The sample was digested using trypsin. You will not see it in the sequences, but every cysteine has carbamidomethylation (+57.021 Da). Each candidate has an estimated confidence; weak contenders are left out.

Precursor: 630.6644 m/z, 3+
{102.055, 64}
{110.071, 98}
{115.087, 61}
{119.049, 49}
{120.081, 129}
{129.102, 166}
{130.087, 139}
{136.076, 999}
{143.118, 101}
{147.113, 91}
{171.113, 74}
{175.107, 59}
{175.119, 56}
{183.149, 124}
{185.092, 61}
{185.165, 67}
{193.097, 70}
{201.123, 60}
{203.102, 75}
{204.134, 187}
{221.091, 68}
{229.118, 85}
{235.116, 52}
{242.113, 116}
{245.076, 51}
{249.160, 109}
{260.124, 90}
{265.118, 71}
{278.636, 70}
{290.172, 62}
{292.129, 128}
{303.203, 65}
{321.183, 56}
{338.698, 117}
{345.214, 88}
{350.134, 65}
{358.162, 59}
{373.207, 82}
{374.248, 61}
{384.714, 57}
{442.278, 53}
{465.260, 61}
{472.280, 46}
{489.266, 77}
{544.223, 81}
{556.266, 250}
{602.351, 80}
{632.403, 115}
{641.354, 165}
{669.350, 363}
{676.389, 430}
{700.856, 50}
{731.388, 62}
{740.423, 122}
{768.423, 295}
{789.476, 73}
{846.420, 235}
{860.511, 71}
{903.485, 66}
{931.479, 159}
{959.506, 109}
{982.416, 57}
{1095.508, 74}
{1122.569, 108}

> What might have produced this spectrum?
ARAPCIVYIDEIDAVGK, almost certain

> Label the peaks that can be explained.
102.055 = E immonium | 129.102 = y1-H2O | 130.087 = y1-NH3 | 136.076 = Y immonium | 143.118 = int. AV-CO | 147.113 = y1 | 171.113 = int. AV | 201.123 = int. ID-CO | 204.134 = y2 | 229.118 = int. ID | 245.076 = int. DE | 278.636 = b5++ | 303.203 = y3 | 358.162 = int. IDE | 384.714 = b7++ | 489.266 = y5 | 556.266 = b5 | 602.351 = y6 | 641.354 = a6 | 669.350 = b6 | 731.388 = y7 | 740.423 = a7 | 768.423 = b7 | 846.420 = y8 | 903.485 = a8 | 931.479 = b8 | 959.506 = y9 | 1122.569 = y10

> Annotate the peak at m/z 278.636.
The signal at m/z 278.636 is annotated b5++: the first 5 residues (ARAPC), charge 2+.